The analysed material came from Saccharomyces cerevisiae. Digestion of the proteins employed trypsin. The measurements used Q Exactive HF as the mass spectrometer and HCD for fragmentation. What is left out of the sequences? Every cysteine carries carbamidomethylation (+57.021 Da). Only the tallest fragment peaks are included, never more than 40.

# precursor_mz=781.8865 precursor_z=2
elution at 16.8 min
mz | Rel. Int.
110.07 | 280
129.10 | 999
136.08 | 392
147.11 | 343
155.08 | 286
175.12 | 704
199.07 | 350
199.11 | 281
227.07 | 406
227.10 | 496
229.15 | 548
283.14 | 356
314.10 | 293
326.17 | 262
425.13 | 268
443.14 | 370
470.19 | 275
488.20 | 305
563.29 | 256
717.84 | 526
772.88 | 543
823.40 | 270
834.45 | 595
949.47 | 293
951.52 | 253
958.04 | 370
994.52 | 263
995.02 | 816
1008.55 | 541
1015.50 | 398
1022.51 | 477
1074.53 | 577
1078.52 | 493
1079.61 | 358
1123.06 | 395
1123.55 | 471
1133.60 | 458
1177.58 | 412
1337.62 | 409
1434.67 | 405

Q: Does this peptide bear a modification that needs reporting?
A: No reportable modification.

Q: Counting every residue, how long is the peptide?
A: 13 residues long.

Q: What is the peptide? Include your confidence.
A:
- KPCVEDGFVIQDR	firm, 99%

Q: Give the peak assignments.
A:
| m/z | ion |
|---|---|
| 175.12 | y1 |
| 834.45 | y7 |
| 949.47 | y8 |
| 1078.52 | y9 |
| 1177.58 | y10 |
| 1337.62 | y11 |
| 1434.67 | y12 |
| 717.84 | y12++ |
| 772.88 | p-H2O++ |

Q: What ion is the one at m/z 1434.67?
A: Identity of m/z 1434.67: y12 - the last 12 residues (PCVEDGFVIQDR), charge 1+.

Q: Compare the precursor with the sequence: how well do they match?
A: The theoretical m/z is 781.8852, which gives an error of +1.6 ppm.

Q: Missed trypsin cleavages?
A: It has none.